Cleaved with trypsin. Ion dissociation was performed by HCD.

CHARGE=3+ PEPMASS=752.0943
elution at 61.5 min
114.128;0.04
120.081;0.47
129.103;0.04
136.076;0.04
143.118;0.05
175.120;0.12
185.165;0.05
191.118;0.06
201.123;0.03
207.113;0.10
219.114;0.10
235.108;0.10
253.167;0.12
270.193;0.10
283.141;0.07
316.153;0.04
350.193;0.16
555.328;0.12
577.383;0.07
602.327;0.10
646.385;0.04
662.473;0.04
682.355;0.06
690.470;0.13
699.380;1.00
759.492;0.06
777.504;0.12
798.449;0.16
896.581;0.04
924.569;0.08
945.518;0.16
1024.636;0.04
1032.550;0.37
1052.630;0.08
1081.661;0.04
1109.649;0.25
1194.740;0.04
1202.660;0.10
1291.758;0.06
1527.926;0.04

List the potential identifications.
#1 IRPPLISFQGISFVPGQIER: 99%

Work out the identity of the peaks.
175.120 (y1) | 602.327 (y5) | 699.380 (y6) | 350.193 (y6^2) | 798.449 (y7) | 945.518 (y8) | 1032.550 (y9) | 1202.660 (y11) | 270.193 (b2) | 577.383 (b5) | 690.470 (b6) | 777.504 (b7) | 924.569 (b8) | 1052.630 (b9) | 1109.649 (b10) | 555.328 (b10^2) | 682.355 (y6-NH3) | 253.167 (b2-NH3) | 759.492 (b7-H2O) | 1291.758 (b12-H2O) | 646.385 (b12-H2O^2) | 662.473 (a6) | 1024.636 (a9) | 1081.661 (a10) | 201.123 (int. IS) | 207.113 (int. SF-CO) | 235.108 (int. SF) | 283.141 (int. PGQ) | 120.081 (immonium F)

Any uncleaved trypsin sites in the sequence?
No.